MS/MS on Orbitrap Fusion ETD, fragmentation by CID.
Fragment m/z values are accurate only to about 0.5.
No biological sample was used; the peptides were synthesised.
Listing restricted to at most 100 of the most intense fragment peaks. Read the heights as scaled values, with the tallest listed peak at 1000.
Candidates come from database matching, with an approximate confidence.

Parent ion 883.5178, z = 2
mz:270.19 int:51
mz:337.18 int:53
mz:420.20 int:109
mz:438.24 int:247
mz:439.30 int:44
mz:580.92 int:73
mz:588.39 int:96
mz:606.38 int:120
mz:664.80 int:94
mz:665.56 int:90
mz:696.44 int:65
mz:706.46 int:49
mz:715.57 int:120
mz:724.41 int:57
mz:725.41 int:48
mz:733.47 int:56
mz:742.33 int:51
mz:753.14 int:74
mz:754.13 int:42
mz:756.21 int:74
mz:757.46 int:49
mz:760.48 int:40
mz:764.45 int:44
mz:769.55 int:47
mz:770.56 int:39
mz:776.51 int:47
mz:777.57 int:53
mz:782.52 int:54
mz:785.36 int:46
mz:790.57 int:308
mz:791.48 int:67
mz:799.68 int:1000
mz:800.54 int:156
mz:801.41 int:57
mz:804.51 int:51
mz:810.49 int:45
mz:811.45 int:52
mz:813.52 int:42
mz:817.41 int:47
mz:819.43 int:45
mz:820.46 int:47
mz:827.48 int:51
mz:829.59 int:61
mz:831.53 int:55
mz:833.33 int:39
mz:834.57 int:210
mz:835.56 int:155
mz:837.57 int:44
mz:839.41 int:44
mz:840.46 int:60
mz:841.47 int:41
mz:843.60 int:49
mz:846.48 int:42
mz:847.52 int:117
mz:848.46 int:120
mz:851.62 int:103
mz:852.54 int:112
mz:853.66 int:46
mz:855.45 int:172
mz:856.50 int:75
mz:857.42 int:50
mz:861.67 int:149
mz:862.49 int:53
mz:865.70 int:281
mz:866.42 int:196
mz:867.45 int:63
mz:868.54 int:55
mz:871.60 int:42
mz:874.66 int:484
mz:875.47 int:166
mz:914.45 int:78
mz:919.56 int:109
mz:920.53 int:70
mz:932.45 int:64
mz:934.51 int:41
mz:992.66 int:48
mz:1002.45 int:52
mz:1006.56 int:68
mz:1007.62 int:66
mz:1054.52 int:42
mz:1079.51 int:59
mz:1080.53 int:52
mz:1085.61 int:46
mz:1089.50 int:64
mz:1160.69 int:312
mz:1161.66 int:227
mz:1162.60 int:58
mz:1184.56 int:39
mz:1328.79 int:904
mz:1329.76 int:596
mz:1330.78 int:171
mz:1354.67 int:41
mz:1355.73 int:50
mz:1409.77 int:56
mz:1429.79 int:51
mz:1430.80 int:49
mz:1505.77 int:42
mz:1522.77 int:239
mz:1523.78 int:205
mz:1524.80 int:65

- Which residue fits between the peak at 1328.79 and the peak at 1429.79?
  That is a gap of 101.00, so it matches threonine (T) (residue mass 101.05).

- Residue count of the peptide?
  It contains 19 residues.

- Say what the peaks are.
  834.57 y8; 992.66 y10 +GT; 1160.69 y12 +PA; 1328.79 y14 +PA; 664.80 y14++; 1429.79 y15 +T; 715.57 y15++; 799.68 y17++ +PA; 848.46 y18++ +P; 337.18 b4; 438.24 b5 +T; 606.38 b7 +PA; 831.53 b10 +PAG; 932.45 b11 +T; 1409.77 b16; 1522.77 b17 +I; 790.57 y17-H2O++; 420.20 b5-H2O; 588.39 b7-H2O; 813.52 b10-H2O; 914.45 b11-H2O; 874.66 p-H2O++; 439.30 b5 isotope; 1161.66 y12 isotope; 1329.76 y14 isotope; 1430.80 y15 isotope; 1523.78 b17 isotope

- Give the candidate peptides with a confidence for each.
  APPATPAPAGTPGPILIPK [very high]

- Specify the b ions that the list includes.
  b4, b5, b7, b10, b11, b16 and b17.

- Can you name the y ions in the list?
  y8, y10, y12, y14, y15, y17 and y18.